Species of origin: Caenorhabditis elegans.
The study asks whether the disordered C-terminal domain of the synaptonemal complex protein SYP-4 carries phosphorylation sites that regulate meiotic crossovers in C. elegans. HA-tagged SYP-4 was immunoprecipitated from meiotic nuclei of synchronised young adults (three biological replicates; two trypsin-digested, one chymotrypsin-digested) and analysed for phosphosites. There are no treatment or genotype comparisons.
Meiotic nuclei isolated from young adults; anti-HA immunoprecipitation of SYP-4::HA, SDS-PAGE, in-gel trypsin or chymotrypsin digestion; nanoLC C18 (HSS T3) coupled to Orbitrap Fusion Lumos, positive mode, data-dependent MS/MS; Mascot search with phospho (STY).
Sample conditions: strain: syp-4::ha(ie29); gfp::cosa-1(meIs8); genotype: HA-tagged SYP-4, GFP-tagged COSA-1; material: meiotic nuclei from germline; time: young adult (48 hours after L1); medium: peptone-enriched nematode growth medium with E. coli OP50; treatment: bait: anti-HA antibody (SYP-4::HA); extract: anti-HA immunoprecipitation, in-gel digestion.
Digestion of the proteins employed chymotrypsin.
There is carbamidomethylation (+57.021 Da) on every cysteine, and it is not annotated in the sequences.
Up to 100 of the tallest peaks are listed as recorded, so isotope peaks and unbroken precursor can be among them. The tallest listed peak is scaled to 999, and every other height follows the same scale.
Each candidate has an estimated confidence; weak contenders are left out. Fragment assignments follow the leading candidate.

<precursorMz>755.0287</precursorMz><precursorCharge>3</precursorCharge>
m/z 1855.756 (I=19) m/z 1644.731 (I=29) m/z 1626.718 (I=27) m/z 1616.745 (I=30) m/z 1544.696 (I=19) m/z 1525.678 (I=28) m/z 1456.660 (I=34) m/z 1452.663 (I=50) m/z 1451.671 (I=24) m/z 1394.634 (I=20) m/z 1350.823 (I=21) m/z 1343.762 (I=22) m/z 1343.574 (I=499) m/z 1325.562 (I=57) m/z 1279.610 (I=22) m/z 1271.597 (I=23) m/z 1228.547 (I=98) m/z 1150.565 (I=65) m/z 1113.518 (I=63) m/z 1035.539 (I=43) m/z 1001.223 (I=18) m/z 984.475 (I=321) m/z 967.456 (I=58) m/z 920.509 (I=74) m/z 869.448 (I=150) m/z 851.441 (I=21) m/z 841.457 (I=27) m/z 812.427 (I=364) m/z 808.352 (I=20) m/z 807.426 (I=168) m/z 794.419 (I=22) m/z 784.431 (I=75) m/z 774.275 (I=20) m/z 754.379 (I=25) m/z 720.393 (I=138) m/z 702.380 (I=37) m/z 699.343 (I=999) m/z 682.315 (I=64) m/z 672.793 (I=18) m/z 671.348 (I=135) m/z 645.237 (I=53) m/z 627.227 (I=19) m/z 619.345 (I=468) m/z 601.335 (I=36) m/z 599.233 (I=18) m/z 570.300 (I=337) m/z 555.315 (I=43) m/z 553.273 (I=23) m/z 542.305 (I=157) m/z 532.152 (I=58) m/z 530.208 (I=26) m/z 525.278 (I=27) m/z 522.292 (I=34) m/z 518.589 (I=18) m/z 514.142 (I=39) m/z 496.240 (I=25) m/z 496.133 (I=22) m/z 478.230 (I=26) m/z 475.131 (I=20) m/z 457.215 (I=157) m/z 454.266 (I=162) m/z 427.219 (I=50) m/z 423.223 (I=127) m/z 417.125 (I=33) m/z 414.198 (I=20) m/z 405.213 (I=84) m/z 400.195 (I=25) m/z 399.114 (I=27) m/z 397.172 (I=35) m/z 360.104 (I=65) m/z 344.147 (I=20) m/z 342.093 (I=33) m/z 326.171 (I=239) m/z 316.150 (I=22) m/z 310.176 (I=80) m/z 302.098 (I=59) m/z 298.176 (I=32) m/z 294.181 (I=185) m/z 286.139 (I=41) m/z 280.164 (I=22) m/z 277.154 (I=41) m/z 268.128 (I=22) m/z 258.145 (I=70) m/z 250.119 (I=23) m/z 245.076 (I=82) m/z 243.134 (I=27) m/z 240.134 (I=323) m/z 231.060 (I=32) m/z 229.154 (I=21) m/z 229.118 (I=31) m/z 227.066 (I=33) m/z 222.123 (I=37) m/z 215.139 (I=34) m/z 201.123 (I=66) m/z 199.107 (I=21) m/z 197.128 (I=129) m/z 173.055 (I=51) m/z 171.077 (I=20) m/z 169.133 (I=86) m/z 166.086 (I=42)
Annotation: 166.086 (y1); 294.181 (y2); 423.223 (y3); 522.292 (y4); 619.345 (y5); 310.176 (y5²⁺); 720.393 (y6); 807.426 (y7); 920.509 (y8); 1035.539 (y9); 1150.565 (y10); 1279.610 (y11); 1394.634 (y12); 400.195 (b3); 457.215 (b4); 570.300 (b5); 699.343 (b6); 812.427 (b7); 869.448 (b8); 984.475 (b9); 1113.518 (b10); 1228.547 (b11); 1343.574 (b12); 1456.660 (b13); 1644.731 (b15); 277.154 (y2-NH3); 405.213 (y3-H2O); 601.335 (y5-H2O); 702.380 (y6-H2O); 553.273 (b5-NH3); 682.315 (b6-NH3); 794.419 (b7-H2O); 851.441 (b8-H2O); 967.456 (b9-NH3); 1325.562 (b12-H2O); 1525.678 (b14-H2O); 1626.718 (b15-H2O); 542.305 (a5); 671.348 (a6); 784.431 (a7); 841.457 (a8); 1616.745 (a15); 169.133 (internal PV-CO); 173.055 (internal GD); 197.128 (internal PV); 199.107 (internal TP); 201.123 (internal LS); 215.139 (internal IE-CO); 227.066 (internal DE-H2O); 229.118 (internal DL); 231.060 (internal DD); 240.134 (internal EK-H2O); 243.134 (internal IE); 245.076 (internal DE); 258.145 (internal EK); 280.164 (internal TPV-H2O); 286.139 (internal IGD); 298.176 (internal TPV); 302.098 (internal GDE); 316.150 (internal DLS); 326.171 (internal PVE); 342.093 (internal DED-H2O); 344.147 (internal DDL); 360.104 (internal DED); 414.198 (internal ENGI); 417.125 (internal GDED); 427.219 (internal TPVE); 454.266 (internal PVEK); 475.131 (internal DEDD)
Leading candidate: RENGIEIGDEDDLSTPVEKF [0.99]
Mods: none
Molecular formula: C96H151N25O38
Precursor mass error: -0.4 ppm
Intensity explained: 90%
Backbone bonds with an ion: 17 of 19
Protein: Aspartate--tRNA ligase, cytoplasmic (dars-1, Q03577)
Position in protein: 386-405
Organism: Caenorhabditis elegans
Order not shown by the fragments: R1-N3